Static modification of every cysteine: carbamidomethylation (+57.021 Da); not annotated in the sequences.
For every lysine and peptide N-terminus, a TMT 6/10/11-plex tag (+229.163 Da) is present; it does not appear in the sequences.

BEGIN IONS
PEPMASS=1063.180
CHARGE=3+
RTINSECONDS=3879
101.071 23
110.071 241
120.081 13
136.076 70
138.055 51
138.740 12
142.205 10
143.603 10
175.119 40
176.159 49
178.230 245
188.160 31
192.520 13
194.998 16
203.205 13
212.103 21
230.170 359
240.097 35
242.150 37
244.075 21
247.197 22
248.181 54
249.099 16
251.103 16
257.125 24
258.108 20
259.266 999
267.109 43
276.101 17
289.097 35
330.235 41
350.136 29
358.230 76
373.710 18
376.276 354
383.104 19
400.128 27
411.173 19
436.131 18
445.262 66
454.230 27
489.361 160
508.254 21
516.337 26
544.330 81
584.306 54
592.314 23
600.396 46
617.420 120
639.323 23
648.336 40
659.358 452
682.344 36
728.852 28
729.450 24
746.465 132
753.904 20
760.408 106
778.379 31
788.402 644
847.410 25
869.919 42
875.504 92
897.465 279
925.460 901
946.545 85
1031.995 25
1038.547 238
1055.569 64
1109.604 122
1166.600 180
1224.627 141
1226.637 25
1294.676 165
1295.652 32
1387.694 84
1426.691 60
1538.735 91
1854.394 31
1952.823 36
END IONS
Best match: QSVDEHLQQCM[+15.9949]QAYDYAEEQLK, probability 0.90
Chemical formula: C130[13C]8H213N33[15N]2O47S2; Monoisotopic mass: 3186.5004 Da; Matched intensity: 70%; Cleavages seen: 18 of 21; Organism: Bacillus subtilis; Order not fixed by the main ion series: C10-A13
Peak annotations:
imm Q: 101.07
imm H: 110.07
imm Y: 136.08
whole tag: 230.17
EQ-H2O internal: 240.10
LQ internal: 242.15
EH-H2O internal: 249.10
QQ internal: 257.13
EQ internal: 258.11
EH internal: 267.11
M[+15.9949]Q internal: 276.10
QC internal: 289.10
a1: 330.24
AYD internal: 350.14
b1: 358.23
y1: 376.28
QCM[+15.9949] internal: 436.13
b2: 445.26
b6-H2O 2+: 454.23
y2: 489.36
EHLQ internal: 508.25
a3: 516.34
b3: 544.33
y3-NH3: 600.40
y3: 617.42
b9-NH3 2+: 639.32
b4: 659.36
y4: 746.47
a5: 760.41
b5: 788.40
y5: 875.50
a6: 897.47
b6: 925.46
y6: 946.55
b7: 1038.55
y7: 1109.60
b8: 1166.60
y8: 1224.63
b9: 1294.68
y9: 1387.69

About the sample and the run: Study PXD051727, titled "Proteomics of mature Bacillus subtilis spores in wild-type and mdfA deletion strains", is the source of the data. The analysed material came from Bacillus subtilis PY79. Recorded for this sample: strain: PY79; material: mature spores; extract: high pH reversed-phase peptide fraction; fraction: 2. For digestion, trypsin was used. Instrument of acquisition: Orbitrap Fusion.